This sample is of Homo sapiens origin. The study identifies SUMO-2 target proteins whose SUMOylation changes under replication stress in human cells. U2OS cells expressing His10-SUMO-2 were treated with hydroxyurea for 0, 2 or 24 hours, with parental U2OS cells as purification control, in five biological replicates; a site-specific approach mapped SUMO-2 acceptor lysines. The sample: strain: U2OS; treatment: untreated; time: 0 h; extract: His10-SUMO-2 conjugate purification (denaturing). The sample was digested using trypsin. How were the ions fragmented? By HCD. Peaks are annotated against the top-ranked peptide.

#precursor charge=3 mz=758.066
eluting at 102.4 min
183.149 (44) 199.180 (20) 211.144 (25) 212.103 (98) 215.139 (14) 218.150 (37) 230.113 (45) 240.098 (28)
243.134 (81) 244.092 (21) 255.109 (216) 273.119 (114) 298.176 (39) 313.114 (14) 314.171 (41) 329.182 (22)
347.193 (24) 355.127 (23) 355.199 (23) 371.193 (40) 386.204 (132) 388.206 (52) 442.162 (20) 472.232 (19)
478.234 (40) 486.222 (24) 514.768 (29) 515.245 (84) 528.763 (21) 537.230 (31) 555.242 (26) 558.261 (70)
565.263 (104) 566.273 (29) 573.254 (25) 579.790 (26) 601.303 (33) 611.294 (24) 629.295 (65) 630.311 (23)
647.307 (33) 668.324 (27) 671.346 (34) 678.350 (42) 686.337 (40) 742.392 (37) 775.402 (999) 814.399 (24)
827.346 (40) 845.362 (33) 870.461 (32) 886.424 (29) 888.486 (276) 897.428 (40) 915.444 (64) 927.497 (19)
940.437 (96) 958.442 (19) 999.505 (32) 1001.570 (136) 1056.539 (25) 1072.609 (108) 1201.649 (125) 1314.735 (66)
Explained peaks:
218.150: y2
347.193: y3
478.234: y4
565.263: y5
678.350: y6
775.402: y7
388.206: y7^2
888.486: y8
1001.570: y9
1072.609: y10
1201.649: y11
1314.735: y12
273.119: b2
386.204: b3
515.245: b4
845.362: b7
958.442: b8
329.182: y3-H2O
255.109: b2-H2O
827.346: b7-H2O
940.437: b8-H2O
183.149: int(LP-CO)
211.144: int(LP)
215.139: int(LE-CO)
243.134: int(LE)
244.092: int(QD)
298.176: int(PLS)
314.171: int(IEA)
371.193: int(QLE)
486.222: int(LEQD)
558.261: int(PLSME)
629.295: int(PLSMEA)
Rank 1: [+43.0058]-TQLEQDSIIEALLPLSMEAK (prob. 0.99)
PTMs: carbamylation on the N-terminus
Intensity explained: 76%
Protein match: Ras-responsive element-binding protein 1 (RREB1, Q92766)
Protein positions: 594-613
Order not shown by the fragments: T1-Q2, Q5-S7, A19-K20